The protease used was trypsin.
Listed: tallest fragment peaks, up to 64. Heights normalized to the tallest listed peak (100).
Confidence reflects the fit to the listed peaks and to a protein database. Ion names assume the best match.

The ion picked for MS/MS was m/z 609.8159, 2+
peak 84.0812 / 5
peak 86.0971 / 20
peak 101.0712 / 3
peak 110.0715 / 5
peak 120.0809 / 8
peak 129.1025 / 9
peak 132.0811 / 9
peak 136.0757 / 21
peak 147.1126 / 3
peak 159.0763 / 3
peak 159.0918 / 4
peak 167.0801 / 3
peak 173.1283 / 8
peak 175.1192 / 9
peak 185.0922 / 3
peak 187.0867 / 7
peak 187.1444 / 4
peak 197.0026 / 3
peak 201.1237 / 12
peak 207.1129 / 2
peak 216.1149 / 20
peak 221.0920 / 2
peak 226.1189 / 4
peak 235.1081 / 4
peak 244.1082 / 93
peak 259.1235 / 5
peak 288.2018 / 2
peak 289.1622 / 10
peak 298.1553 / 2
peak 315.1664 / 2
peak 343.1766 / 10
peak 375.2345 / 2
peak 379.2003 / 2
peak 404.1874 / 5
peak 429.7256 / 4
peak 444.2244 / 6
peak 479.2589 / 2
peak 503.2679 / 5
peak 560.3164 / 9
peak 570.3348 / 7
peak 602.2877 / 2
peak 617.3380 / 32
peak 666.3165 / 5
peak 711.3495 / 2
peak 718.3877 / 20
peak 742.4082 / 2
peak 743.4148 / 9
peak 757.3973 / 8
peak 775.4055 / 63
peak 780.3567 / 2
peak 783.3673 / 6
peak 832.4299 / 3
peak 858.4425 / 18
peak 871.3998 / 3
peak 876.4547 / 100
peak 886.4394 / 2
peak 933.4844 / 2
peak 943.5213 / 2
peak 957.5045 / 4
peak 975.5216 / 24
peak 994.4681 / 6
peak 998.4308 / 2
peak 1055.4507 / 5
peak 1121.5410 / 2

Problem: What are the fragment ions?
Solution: 175.1192 = y1 | 288.2018 = y2 | 375.2345 = y3 | 560.3164 = y6 | 617.3380 = y7 | 718.3877 = y8 | 775.4055 = y9 | 876.4547 = y10 | 975.5216 = y11 | 244.1082 = b2 | 343.1766 = b3 | 444.2244 = b4 | 602.2877 = b6 | 757.3973 = y9-H2O | 379.2003 = y9-H2O^2 | 858.4425 = y10-H2O | 429.7256 = y10-H2O^2 | 957.5045 = y11-H2O | 479.2589 = y11-H2O^2 | 216.1149 = a2 | 159.0763 = internal TG | 173.1283 = internal VT-CO | 201.1237 = internal VT | 86.0971 = L/I immonium | 159.0918 = W immonium

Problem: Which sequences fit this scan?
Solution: GWVTGTGGGASIR 0.99

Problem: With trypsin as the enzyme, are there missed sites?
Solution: Missed cleavages: none.

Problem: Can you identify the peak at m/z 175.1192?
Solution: At m/z 175.1192 the ion is y1, which denotes the last residue (R), charge 1+.

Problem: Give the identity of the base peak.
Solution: Ion: y10. m/z: 876.4547. Corresponds to the last 10 residues (TGTGGGASIR), charge 1+.